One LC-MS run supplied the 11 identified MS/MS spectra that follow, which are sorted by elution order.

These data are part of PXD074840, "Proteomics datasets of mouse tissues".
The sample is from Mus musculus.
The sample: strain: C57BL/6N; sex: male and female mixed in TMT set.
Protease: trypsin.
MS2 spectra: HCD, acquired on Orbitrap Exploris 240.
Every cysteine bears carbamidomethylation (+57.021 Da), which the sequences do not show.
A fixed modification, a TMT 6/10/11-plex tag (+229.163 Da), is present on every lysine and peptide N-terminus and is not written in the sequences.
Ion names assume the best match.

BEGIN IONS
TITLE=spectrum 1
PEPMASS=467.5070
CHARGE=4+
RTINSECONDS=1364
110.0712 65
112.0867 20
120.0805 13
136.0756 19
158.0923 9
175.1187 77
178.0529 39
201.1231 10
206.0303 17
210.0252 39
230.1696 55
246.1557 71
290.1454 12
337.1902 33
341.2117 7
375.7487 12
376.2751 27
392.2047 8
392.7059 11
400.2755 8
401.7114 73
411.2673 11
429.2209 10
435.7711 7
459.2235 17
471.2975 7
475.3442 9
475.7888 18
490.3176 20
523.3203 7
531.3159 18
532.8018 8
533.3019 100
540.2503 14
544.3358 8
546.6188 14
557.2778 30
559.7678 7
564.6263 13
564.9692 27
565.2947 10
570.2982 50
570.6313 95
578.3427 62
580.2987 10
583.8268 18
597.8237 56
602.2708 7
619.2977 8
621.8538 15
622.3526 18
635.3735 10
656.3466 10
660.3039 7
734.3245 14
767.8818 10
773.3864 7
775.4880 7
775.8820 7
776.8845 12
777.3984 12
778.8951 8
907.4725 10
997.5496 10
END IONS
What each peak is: 175.1187 = y1 +R, 290.1454 = y2 +D, 337.1902 = y5²⁺ +VQR, 401.7114 = y6²⁺ +E, 459.2235 = y7²⁺ +D, 375.7487 = b2²⁺ +YK, 411.2673 = b3²⁺ +A, 475.7888 = b4²⁺ +E, 533.3019 = b5²⁺ +D, 597.8237 = b6²⁺ +E, 564.9692 = b10³⁺, 158.0923 = y1-NH3, 429.2209 = y3-NH3, 557.2778 = y4-NH3, 656.3466 = y5-NH3, 392.7059 = y6-H2O²⁺, 112.0867 = immonium R-NH3, 136.0756 = immonium Y, 230.1696 = intact tag
Candidate sequences:
1) YKAEDEVQRDR: 99%
Modified residues: only the fixed ones; Calculated monoisotopic mass: 1866.0001 Da; Mass error: -0.7 ppm

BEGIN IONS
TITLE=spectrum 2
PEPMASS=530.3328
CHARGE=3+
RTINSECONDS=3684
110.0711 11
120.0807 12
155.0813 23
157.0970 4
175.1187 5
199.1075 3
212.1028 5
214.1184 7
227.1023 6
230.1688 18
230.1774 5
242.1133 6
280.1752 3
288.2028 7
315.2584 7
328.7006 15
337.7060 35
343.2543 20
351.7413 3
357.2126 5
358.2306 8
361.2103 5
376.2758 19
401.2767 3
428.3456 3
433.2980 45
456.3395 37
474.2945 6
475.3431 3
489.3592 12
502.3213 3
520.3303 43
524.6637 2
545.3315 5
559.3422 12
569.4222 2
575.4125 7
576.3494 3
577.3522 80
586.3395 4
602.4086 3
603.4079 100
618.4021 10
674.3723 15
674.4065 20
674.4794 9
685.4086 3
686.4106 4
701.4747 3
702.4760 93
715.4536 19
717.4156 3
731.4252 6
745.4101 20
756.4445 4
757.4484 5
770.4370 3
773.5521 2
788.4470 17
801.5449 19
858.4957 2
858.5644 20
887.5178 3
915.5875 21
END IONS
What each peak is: 376.2758 = y1 +K, 433.2980 = y2 +G, 520.3303 = y3 +S, 577.3522 = y4 +G, 674.4065 = y5 +P, 337.7060 = y5²⁺, 731.4252 = y6 +G, 788.4470 = y7 +G, 887.5178 = y8 +V, 343.2543 = b1 +I, 456.3395 = b2 +I, 603.4079 = b3 +F, 702.4760 = b4 +V, 801.5449 = b5 +V, 858.5644 = b6 +G, 915.5875 = b7 +G, 502.3213 = y3-H2O, 559.3422 = y4-H2O, 280.1752 = y4-H2O²⁺, 328.7006 = y5-H2O²⁺, 357.2126 = y6-H2O²⁺, 770.4370 = y7-H2O, 315.2584 = a1, 428.3456 = a2, 575.4125 = a3, 674.4794 = a4, 773.5521 = a5, 155.0813 = internal GP, 157.0970 = internal VG, 212.1028 = internal GGP, 214.1184 = internal VGG, 242.1133 = internal PGS, 120.0807 = immonium F, 230.1688 = intact tag
Candidate sequences:
1) IIFVVGGPGSGK: 99%
Modified residues: only the fixed ones; Calculated monoisotopic mass: 1587.9754 Da; Mass error: +0.7 ppm; Protein match: Adenylate kinase isoenzyme 1 (Ak1, Q9R0Y5)

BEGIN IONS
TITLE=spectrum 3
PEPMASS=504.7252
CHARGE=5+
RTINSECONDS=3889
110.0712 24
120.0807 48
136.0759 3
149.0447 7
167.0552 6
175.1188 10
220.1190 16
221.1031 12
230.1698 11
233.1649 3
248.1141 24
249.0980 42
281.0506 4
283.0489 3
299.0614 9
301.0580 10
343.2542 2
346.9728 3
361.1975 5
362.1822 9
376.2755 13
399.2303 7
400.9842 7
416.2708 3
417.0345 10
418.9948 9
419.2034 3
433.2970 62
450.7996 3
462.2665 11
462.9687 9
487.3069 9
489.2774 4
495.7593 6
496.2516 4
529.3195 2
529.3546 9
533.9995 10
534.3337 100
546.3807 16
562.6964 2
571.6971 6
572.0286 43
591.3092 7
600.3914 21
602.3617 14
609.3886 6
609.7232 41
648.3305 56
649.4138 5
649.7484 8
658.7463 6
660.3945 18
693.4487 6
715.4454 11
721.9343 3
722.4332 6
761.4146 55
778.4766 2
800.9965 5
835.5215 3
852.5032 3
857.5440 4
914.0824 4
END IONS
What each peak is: 376.2755 = y1 +K, 433.2970 = y2 +G, 546.3807 = y3 +L, 693.4487 = y4 +F, 343.2542 = b1 +L, 450.7996 = b4²⁺ +AEK, 462.9687 = b6³⁺ +EK, 800.9965 = b8²⁺ +VD, 534.3337 = b8³⁺, 857.5440 = b9²⁺ +L, 572.0286 = b9³⁺, 914.0824 = b10²⁺ +L, 609.7232 = b10³⁺, 658.7463 = b11³⁺ +F, 715.4454 = b13³⁺ +LG, 416.2708 = y2-NH3, 529.3546 = y3-NH3, 487.3069 = internal EK, 120.0807 = immonium F, 230.1698 = intact tag
Candidate sequences:
1) LAEKEKVDLLFLGK: 99%
Modified residues: only the fixed ones; Calculated monoisotopic mass: 2518.5910 Da; Mass error: -0.5 ppm

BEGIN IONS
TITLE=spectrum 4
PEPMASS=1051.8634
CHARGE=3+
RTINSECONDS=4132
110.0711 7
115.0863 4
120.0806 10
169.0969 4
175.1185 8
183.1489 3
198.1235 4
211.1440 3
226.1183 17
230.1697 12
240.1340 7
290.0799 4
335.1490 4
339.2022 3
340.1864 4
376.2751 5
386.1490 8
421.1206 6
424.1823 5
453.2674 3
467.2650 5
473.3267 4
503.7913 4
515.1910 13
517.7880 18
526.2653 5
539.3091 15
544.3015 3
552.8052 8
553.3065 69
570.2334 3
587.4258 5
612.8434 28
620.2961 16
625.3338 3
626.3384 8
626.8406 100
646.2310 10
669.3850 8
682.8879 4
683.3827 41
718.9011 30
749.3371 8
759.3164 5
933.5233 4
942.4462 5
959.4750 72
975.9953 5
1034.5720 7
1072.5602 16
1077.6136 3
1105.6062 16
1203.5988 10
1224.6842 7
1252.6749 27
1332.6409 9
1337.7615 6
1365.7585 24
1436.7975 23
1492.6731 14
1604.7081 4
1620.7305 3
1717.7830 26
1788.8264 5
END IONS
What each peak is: 175.1185 = y1 +R, 335.1490 = y2 +C, 620.2961 = y4 +WV, 749.3371 = y5 +E, 959.4750 = y7 +PI, 1072.5602 = y8 +I, 1203.5988 = y9 +M, 1332.6409 = y10 +E, 1492.6731 = y11 +C, 1620.7305 = y12 +Q, 1717.7830 = y13 +P, 1788.8264 = y14 +A, 587.4258 = b1 +K, 933.5233 = b4 +CGE, 467.2650 = b4²⁺, 1034.5720 = b5 +T, 517.7880 = b5²⁺, 1105.6062 = b6 +A, 553.3065 = b6²⁺, 1252.6749 = b7 +F, 626.8406 = b7²⁺, 1365.7585 = b8 +I, 683.3827 = b8²⁺, 1436.7975 = b9 +A, 718.9011 = b9²⁺, 975.9953 = b13²⁺, 942.4462 = y7-NH3, 544.3015 = b6-H2O²⁺, 1077.6136 = a6, 1224.6842 = a7, 1337.7615 = a8, 169.0969 = internal AP, 183.1489 = internal IP-CO, 198.1235 = internal PQ-CO, 211.1440 = internal IP, 226.1183 = internal PQ, 290.0799 = internal CE, 340.1864 = internal PIE, 386.1490 = internal PQC, 421.1206 = internal CEM, 453.2674 = internal IPIE, 515.1910 = internal PQCE, 526.2653 = internal PIEW, 625.3338 = internal PIEWV, 646.2310 = internal PQCEM, 759.3164 = internal PQCEMI, 120.0806 = immonium F, 230.1697 = intact tag
Candidate sequences:
1) KCGETAFIAPQCEMIPIEWVCR: 99%
Modified residues: only the fixed ones; Calculated monoisotopic mass: 3152.5685 Da; Mass error: -0.0 ppm; Protein match: Bifunctional phosphoribosylaminoimidazole carboxylase/phosphoribosylaminoimidazole succinocarboxamide synthetase (Paics, Q9DCL9)

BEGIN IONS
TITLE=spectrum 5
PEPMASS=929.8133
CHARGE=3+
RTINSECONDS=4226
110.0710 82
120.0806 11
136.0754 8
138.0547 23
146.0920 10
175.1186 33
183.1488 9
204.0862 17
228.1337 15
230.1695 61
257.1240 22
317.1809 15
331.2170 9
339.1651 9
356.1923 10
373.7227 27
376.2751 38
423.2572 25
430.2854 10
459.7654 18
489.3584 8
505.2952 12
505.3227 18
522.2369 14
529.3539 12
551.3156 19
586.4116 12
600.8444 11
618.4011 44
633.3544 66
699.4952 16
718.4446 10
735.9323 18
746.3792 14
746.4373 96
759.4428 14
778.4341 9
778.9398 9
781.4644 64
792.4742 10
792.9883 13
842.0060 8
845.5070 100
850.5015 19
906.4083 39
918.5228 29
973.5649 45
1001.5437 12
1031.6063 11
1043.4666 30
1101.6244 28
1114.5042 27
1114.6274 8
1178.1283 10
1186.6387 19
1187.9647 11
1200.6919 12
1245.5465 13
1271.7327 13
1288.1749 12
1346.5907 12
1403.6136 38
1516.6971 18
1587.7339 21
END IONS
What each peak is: 175.1186 = y1 +R, 746.3792 = y6, 906.4083 = y7 +C, 1043.4666 = y8 +H, 522.2369 = y8²⁺, 1114.5042 = y9 +A, 1245.5465 = y10 +M, 1346.5907 = y11 +T, 1403.6136 = y12 +G, 1516.6971 = y13 +L, 1587.7339 = y14 +A, 505.2952 = b2 +FQ, 633.3544 = b3 +Q, 746.4373 = b4 +L, 845.5070 = b5 +V, 973.5649 = b6 +Q, 1101.6244 = b7 +Q, 1200.6919 = b8 +V, 1271.7327 = b9 +A, 718.4446 = a4, 228.1337 = internal VQ, 257.1240 = internal QQ, 356.1923 = internal VQQ, 110.0710 = immonium H, 120.0806 = immonium F, 230.1695 = intact tag
Candidate sequences:
1) FQQLVQQVALGTMAHCQNLTDR: 99%
Modified residues: only the fixed ones; Calculated monoisotopic mass: 2786.4159 Da; Mass error: +0.8 ppm; Protein match: Elongation factor Ts, mitochondrial (Tsfm, Q9CZR8)

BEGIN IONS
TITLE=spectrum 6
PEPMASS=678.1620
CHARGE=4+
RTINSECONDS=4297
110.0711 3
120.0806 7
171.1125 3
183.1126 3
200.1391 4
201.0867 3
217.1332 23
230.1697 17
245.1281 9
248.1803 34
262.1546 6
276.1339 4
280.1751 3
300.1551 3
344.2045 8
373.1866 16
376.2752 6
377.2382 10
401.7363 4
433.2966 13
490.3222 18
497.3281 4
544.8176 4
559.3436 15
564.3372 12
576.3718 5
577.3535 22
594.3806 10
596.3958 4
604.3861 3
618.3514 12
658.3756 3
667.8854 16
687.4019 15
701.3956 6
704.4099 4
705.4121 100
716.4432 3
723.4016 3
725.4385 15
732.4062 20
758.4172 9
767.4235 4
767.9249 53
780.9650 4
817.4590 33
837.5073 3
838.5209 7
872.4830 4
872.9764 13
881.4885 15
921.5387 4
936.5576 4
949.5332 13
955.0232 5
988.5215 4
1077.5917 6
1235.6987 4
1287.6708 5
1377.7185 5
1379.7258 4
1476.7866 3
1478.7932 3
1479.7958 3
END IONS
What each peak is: 376.2752 = y1 +K, 604.3861 = y3 +EV, 716.4432 = y8²⁺, 780.9650 = y9²⁺ +E, 837.5073 = y10²⁺ +L, 936.5576 = y12²⁺ +PT, 705.4121 = y14³⁺ +EL, 497.3281 = b3 +PGI, 596.3958 = b4 +V, 725.4385 = b5 +E, 838.5209 = b6 +L, 230.1697 = intact tag
Candidate sequences:
1) PGIVELPTLEELKVEEVK: 99%
Modified residues: only the fixed ones; Calculated monoisotopic mass: 2708.6184 Da; Mass error: +0.2 ppm; Protein match: NADH dehydrogenase [ubiquinone] 1 alpha subcomplex subunit 8 (Ndufa8, Q9DCJ5)

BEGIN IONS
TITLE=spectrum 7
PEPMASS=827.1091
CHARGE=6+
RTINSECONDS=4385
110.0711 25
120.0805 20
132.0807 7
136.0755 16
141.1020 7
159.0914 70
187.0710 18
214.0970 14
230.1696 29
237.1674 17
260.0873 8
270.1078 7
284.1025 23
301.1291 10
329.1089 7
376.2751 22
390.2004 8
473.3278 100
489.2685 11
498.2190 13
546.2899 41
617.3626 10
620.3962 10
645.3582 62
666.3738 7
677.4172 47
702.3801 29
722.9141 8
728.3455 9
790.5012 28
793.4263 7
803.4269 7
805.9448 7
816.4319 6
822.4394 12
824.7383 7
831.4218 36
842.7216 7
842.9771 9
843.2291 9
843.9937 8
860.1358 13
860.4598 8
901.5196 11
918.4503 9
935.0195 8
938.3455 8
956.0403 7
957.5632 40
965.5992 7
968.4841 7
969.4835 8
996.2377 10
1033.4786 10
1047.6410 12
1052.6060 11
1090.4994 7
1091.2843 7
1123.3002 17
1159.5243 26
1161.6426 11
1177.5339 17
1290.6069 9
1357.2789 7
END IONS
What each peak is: 376.2751 = y1 +K, 473.3278 = y2 +P, 237.1674 = y2²⁺, 620.3962 = y3 +F, 677.4172 = y4 +G, 790.5012 = y5 +L, 1047.6410 = y8 +GSI, 957.5632 = y19³⁺, 1052.6060 = y22³⁺ +GID, 1123.3002 = y24³⁺ +PD, 390.2004 = b1 +C, 489.2685 = b2 +V, 546.2899 = b3 +G, 645.3582 = b4 +V, 702.3801 = b5 +G, 831.4218 = b6 +E, 918.4503 = b7 +S, 1033.4786 = b8 +D, 1090.4994 = b9 +G, 1177.5339 = b10 +S, 1290.6069 = b11 +I, 1159.5243 = b10-H2O, 617.3626 = a4, 803.4269 = a6, 187.0710 = internal GE, 260.0873 = internal SDG, 270.1078 = internal PDG, 301.1291 = internal WN, 498.2190 = internal PDGID, 110.0711 = immonium H, 120.0805 = immonium F, 159.0914 = immonium W, 230.1696 = intact tag
Candidate sequences:
1) CVGVGESDGSIWNPDGIDPKELEDFKLQHGSILGFPK: 99%
Modified residues: only the fixed ones; Calculated monoisotopic mass: 4956.6143 Da; Mass error: -0.7 ppm; Protein match: Glutamate dehydrogenase 1, mitochondrial (Glud1, P26443)

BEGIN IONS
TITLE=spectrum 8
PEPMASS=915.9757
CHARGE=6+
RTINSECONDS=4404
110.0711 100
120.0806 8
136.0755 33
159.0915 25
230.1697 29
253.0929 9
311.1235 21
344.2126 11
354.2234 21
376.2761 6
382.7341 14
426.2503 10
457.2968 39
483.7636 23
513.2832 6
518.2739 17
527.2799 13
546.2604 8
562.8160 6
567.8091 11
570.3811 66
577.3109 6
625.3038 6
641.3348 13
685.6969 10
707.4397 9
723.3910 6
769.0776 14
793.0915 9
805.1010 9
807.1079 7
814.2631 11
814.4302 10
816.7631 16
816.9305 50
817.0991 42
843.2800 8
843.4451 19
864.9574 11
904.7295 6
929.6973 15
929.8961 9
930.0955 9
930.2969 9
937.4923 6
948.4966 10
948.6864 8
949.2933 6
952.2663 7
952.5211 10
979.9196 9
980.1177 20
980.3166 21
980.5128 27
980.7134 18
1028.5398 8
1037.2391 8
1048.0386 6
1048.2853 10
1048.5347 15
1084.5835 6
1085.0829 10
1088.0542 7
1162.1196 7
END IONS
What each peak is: 311.1235 = y2 +YE, 344.2126 = b1 +N, 457.2968 = b2 +I, 570.3811 = b3 +I, 707.4397 = b4 +H, 354.2234 = b4²⁺, 382.7341 = b5²⁺ +G, 426.2503 = b6²⁺ +S, 483.7636 = b7²⁺ +D, 527.2799 = b8²⁺ +S, 641.3348 = b10²⁺ +VE, 685.6969 = b15³⁺, 1084.5835 = b16²⁺ +I, 723.3910 = b16³⁺, 769.0776 = b17³⁺ +H, 518.2739 = b8-H2O²⁺, 567.8091 = b9-H2O²⁺, 253.0929 = internal HD, 110.0711 = immonium H, 120.0806 = immonium F, 136.0755 = immonium Y, 159.0915 = immonium W, 230.1697 = intact tag, 1085.0829 = b16²⁺ iso1
Candidate sequences:
1) NIIHGSDSVESAEKEIHLWFKPEELIDYKSCAHDWVYE: 90%
Modified residues: only the fixed ones; Calculated monoisotopic mass: 5489.8054 Da; Mass error: +0.9 ppm

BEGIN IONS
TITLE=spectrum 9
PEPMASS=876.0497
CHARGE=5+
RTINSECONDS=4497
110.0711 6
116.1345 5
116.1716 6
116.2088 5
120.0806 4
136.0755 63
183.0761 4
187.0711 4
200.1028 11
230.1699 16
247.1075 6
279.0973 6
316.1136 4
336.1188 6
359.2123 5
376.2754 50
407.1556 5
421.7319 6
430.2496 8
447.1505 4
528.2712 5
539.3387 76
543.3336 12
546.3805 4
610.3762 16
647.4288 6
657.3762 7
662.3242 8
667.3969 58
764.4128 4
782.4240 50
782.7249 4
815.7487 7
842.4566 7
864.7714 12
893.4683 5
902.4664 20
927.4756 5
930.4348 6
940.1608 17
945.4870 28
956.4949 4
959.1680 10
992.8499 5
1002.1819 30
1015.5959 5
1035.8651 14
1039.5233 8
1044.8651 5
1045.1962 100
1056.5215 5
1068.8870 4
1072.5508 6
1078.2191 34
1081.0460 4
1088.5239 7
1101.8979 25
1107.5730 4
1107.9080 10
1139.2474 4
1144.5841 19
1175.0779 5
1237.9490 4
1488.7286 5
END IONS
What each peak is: 376.2754 = y1 +K, 539.3387 = y2 +Y, 610.3762 = y3 +A, 667.3969 = y4 +G, 782.4240 = y5 +D, 945.4870 = y6 +Y, 1144.5841 = y8 +AQ, 359.2123 = b1 +E, 430.2496 = b2 +A, 543.3336 = b3 +I, 657.3762 = b4 +N, 842.4566 = b6 +QG, 1088.5239 = b8 +MD, 930.4348 = b14²⁺, 782.7249 = b16³⁺ +EK, 815.7487 = b17³⁺ +V, 864.7714 = b18³⁺ +F, 902.4664 = b19³⁺ +L, 940.1608 = b20³⁺ +L, 959.1680 = b21³⁺ +G, 1002.1819 = b22³⁺ +E, 1045.1962 = b23³⁺ +E, 1078.2191 = b24³⁺ +V, 1101.8979 = b25³⁺ +A, 764.4128 = y5-H2O, 927.4756 = y6-H2O, 1056.5215 = y7-NH3, 528.2712 = y7-H2O²⁺, 187.0711 = internal GE, 200.1028 = internal AQ, 279.0973 = internal YD, 316.1136 = internal GEE, 336.1188 = internal YDG, 407.1556 = internal QYD, 120.0806 = immonium F, 136.0755 = immonium Y, 230.1699 = intact tag
Candidate sequences:
1) EAINQGMDEELERDEKVFLLGEEVAQYDGAYK: 99%
Modified residues: only the fixed ones; Calculated monoisotopic mass: 4375.2138 Da; Mass error: -0.4 ppm; Protein match: Pyruvate dehydrogenase E1 component subunit beta, mitochondrial (Pdhb, Q9D051)

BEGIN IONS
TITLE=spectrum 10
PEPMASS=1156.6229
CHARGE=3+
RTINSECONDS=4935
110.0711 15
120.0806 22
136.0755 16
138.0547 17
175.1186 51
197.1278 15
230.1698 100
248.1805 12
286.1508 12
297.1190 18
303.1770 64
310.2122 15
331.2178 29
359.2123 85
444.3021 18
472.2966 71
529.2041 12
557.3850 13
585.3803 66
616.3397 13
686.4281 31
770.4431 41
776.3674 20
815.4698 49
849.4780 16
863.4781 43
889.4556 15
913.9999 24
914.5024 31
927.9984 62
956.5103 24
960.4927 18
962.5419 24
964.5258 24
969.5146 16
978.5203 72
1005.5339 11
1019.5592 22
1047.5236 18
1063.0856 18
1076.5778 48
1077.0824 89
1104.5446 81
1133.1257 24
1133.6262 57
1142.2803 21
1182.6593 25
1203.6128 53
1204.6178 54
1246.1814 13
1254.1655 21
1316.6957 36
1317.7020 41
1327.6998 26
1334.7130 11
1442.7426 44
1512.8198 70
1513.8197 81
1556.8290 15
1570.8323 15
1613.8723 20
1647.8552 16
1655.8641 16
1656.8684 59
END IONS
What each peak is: 175.1186 = y1 +R, 303.1770 = y2 +Q, 616.3397 = y5 +ALE, 776.3674 = y6 +C, 889.4556 = y7 +L, 960.4927 = y8 +A, 1047.5236 = y9 +S, 1104.5446 = y10 +G, 1203.6128 = y11 +V, 1316.6957 = y12 +I, 1512.8198 = y14 +PV, 1613.8723 = y15 +T, 359.2123 = b1 +E, 472.2966 = b2 +L, 585.3803 = b3 +L, 686.4281 = b4 +T, 815.4698 = b5 +E, 962.5419 = b6 +F, 1019.5592 = b7 +G, 770.4431 = b9²⁺ +YK, 863.4781 = b11²⁺ +GE, 927.9984 = b12²⁺ +E, 978.5203 = b13²⁺ +T, 1076.5778 = b15²⁺ +PV, 1133.1257 = b16²⁺ +I, 1182.6593 = b17²⁺ +V, 286.1508 = y2-NH3, 969.5146 = b13-H2O²⁺, 1246.1814 = b19-NH3²⁺, 331.2178 = a1, 444.3021 = a2, 557.3850 = a3, 197.1278 = internal PV, 310.2122 = internal PVI, 120.0806 = immonium F, 136.0755 = immonium Y, 230.1698 = intact tag, 1077.0824 = b15²⁺ iso1, 1133.6262 = b16²⁺ iso1, 1204.6178 = y11 iso1, 1317.7020 = y12 iso1, 1513.8197 = y14 iso1
Candidate sequences:
1) ELLTEFGYKGEETPVIVGSALCALEQR: 99%
Modified residues: only the fixed ones; Calculated monoisotopic mass: 3466.8424 Da; Mass error: +1.3 ppm; Protein match: Elongation factor Tu, mitochondrial (Tufm, Q8BFR5)

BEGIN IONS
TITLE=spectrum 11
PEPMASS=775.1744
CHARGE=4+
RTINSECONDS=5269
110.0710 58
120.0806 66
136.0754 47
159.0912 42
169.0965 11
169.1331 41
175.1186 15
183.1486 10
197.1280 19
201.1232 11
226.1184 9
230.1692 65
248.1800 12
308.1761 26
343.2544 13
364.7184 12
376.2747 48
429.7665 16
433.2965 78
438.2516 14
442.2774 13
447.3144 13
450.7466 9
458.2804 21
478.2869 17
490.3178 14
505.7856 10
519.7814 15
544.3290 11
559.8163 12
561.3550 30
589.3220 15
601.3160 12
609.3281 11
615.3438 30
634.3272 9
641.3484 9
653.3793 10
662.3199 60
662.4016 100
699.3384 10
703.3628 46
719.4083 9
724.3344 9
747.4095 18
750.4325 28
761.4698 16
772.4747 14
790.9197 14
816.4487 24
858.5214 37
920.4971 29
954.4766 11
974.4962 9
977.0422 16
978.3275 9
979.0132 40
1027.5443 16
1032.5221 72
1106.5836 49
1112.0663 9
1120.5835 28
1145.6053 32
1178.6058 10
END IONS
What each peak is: 376.2747 = y1 +K, 433.2965 = y2 +G, 561.3550 = y3 +Q, 662.4016 = y4 +T, 761.4698 = y5 +V, 858.5214 = y6 +P, 429.7665 = y6²⁺, 920.4971 = y14²⁺, 977.0422 = y15²⁺ +L, 343.2544 = b1 +I, 458.2804 = b2 +D, 589.3220 = b3 +M, 703.3628 = b4 +N, 816.4487 = b5 +L, 1032.5221 = b7 +TD, 1145.6053 = b8 +L, 979.0132 = b15²⁺, 1027.5443 = b16²⁺ +P, 1120.5835 = b17²⁺ +W, 544.3290 = y3-NH3, 1112.0663 = b17-NH3²⁺, 169.1331 = internal PV-CO, 197.1280 = internal PV, 201.1232 = internal VT, 159.0912 = immonium W, 230.1692 = intact tag
Candidate sequences:
1) IDMNLTDLLGELQRDPWPVTQGK: 99%
Modified residues: only the fixed ones; Calculated monoisotopic mass: 3096.6684 Da; Mass error: +0.0 ppm; Protein match: Protein transport protein Sec23B (Sec23b, Q9D662)